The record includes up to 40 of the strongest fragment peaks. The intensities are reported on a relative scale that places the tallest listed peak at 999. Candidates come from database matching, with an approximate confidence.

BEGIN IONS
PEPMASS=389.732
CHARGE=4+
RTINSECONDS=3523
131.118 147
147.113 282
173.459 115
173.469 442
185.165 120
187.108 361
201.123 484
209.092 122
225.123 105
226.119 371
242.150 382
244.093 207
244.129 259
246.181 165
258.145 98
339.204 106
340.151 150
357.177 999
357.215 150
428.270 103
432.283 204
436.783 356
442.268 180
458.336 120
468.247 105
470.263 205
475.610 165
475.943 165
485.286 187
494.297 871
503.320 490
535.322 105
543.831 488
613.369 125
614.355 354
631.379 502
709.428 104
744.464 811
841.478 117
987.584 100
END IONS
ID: LQDLVDKLQAK[Carboxymethyl]VK
Est. probability: 0.75
Annotation: b3 at 357.18 | y8++ at 494.30 | y6 at 744.46 | y5 at 631.38 | y4 at 503.32 | y9++ at 543.83 | b2 at 242.15 | y7++ at 436.78 | y5-NH3 at 614.36 | y1 at 147.11 | int(DK) at 244.13 | int(QD) at 244.09 | b4 at 470.26 | y3 at 432.28 | y8-H2O++ at 485.29 | a4 at 442.27 | y2 at 246.18 | int(DKL) at 357.22 | b3-NH3 at 340.15 | b2-NH3 at 225.12 | y9-NH3++ at 535.32 | y7-NH3++ at 428.27 | y8 at 987.58 | int(AK[Carboxymethyl]) at 258.15

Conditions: The biological material was derived from Sus scrofa. Conditions of this sample: material: vocal fold; treatment: native (not decellularized). Protease for the digest: trypsin. The measurements were made on Orbitrap Fusion.